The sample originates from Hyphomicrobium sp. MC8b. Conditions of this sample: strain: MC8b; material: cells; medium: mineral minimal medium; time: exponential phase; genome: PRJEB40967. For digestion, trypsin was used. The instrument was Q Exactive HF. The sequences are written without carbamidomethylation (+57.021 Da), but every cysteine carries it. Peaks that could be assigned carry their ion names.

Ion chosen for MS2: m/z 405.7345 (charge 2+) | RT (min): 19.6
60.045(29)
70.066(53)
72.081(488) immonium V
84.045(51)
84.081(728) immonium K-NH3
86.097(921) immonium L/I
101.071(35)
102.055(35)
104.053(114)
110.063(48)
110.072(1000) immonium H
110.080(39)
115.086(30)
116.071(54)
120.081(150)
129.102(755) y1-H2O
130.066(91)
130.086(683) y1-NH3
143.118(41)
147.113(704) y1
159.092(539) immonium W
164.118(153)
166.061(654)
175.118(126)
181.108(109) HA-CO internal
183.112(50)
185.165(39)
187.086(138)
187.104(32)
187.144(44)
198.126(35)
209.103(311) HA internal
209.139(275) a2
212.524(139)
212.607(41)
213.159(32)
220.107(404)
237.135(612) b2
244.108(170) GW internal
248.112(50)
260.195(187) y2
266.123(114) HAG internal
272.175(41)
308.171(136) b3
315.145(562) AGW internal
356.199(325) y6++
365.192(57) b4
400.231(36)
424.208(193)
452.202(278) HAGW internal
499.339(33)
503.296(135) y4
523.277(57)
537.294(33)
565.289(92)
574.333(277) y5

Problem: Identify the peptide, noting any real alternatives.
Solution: VHAGWIK - confident

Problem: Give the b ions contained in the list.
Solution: b2, b3 and b4.